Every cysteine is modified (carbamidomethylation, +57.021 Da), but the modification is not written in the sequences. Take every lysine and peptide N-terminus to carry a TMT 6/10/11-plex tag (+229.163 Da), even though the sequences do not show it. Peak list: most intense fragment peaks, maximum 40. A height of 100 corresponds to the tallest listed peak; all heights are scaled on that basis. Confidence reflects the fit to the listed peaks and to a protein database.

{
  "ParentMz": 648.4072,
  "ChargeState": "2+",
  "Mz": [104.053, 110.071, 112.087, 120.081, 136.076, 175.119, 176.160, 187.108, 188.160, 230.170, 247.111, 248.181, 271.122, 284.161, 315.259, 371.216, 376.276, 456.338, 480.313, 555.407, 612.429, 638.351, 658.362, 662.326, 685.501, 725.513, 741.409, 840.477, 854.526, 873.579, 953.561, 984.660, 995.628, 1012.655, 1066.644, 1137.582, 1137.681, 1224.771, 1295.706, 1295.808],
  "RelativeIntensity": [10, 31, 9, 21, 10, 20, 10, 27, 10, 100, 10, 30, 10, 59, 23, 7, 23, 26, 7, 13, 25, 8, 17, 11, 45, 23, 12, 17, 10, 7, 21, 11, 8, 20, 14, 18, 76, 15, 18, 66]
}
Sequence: LIVGLMRPPA - 99%
Precursor mass error: +0.0 ppm
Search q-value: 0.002
Stretches of unproven order: M6-R7, P9-A10
Peak assignments:
y2 +PA	187.108
y3 +P	284.161
y7	741.409
y8 +V	840.477
y9 +I	953.561
b2 +LI	456.338
b3 +V	555.407
b4 +G	612.429
b5 +L	725.513
b7 +MR	1012.655
b7-17	995.628
a1	315.259
a7	984.660
prec	1295.808
imm M	104.053
imm R-17	112.087
tag ion	230.170

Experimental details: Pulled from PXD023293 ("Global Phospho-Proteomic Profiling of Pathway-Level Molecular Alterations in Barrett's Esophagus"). The sample is from Homo sapiens. Conditions of this sample: material: esophageal biopsy; multiplexed: Barrett's esophagus, paired adjacent normal and non-Barrett's control biopsies. The proteins underwent trypsin digestion. Acquisition was done on Q Exactive HF-X. These are deconvoluted peaks, so an ion of higher charge, the precursor included, can appear at its 1+ m/z.